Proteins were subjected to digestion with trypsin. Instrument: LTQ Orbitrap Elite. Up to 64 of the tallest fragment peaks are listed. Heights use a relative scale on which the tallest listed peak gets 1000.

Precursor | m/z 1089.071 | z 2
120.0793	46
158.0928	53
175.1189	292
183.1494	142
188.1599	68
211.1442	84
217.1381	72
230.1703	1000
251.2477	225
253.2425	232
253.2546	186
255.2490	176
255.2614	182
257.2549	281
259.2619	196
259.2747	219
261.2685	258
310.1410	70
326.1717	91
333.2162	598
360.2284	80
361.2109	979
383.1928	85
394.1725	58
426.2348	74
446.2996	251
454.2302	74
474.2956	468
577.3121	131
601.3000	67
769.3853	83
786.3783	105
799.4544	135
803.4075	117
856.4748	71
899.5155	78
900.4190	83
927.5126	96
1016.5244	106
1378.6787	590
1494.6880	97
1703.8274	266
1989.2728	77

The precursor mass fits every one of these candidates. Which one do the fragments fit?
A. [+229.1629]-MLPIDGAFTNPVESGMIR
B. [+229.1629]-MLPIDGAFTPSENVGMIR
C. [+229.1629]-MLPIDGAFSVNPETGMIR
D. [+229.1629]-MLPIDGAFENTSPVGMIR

C
Looking at matched b and y ions, we get 8 for A, 8 for B, 11 for C and 8 for D.

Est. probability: 0.99
Assigned peaks:
imm F 120.08
y1-NH3 158.09
y1 175.12
internal LP-CO 183.15
internal LP 211.14
intact tag 230.17
internal PID 326.17
a1 333.22
b1 361.21
internal PIDG 383.19
a2 446.30
internal PIDGA 454.23
b2 474.30
y5 577.31
internal PIDGAF 601.30
y7-NH3 786.38
b5 799.45
y7 803.41
b6 856.47
a7 899.52
y8-NH3 900.42
b7 927.51
y9 1016.52
y13 1378.68
y16 1703.83